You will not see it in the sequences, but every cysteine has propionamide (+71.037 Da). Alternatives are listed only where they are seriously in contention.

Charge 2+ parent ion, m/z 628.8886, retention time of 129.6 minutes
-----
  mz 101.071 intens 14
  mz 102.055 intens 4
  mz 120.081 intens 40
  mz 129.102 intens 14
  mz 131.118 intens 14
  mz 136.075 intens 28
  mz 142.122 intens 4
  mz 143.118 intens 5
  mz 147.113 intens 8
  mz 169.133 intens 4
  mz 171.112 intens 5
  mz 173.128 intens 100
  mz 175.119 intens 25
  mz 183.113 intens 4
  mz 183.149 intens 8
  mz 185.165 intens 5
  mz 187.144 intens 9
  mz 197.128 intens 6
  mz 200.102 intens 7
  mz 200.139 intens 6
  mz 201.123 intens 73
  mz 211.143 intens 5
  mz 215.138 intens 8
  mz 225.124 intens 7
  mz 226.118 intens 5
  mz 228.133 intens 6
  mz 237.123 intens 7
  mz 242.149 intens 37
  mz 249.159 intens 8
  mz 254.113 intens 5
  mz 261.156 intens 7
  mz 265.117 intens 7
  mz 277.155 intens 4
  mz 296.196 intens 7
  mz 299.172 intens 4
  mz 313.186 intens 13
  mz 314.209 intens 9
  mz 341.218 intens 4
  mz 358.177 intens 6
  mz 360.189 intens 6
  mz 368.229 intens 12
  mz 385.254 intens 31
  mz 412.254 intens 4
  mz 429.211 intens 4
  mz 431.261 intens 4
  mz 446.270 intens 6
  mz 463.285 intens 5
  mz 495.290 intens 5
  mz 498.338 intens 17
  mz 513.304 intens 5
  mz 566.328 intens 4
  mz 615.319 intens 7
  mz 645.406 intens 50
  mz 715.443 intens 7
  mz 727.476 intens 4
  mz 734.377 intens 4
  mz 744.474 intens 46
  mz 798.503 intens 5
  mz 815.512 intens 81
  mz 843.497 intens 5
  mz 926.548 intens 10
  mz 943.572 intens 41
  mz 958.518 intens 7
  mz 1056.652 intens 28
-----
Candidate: TVLQAVFLPLR
Probability: 99%
Alternative assignments: n/a
Modified residues: none
Calculated monoisotopic mass: 1255.7652 Da
Share of listed intensity explained: 75%
Bond coverage: 8 of 10
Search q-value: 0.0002
Residues the ladder does not order: T1-V2, P9-L10
Annotated peaks: 101.071 imm(Q), 120.081 imm(F), 143.118 internal AV-CO, 171.112 internal AV, 173.128 a2, 175.119 y1, 183.113 b2-H2O, 183.149 internal LP-CO, 200.102 internal QA, 201.123 b2, 211.143 internal LP, 242.149 internal LQ, 296.196 b3-H2O, 299.172 internal QAV, 313.186 internal LQA, 314.209 b3, 341.218 internal VLQ, 368.229 y3-NH3, 385.254 y3, 412.254 internal VLQA, 431.261 internal AVFL, 495.290 b5-H2O, 498.338 y4, 513.304 b5, 645.406 y5, 744.474 y6, 815.512 y7, 926.548 y8-NH3, 943.572 y8, 1056.652 y9

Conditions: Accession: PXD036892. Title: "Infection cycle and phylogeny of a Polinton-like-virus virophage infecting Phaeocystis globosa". The sample: method: Q Exactive HF. Enzymatic digestion was performed using trypsin. Fragmentation was done with HCD.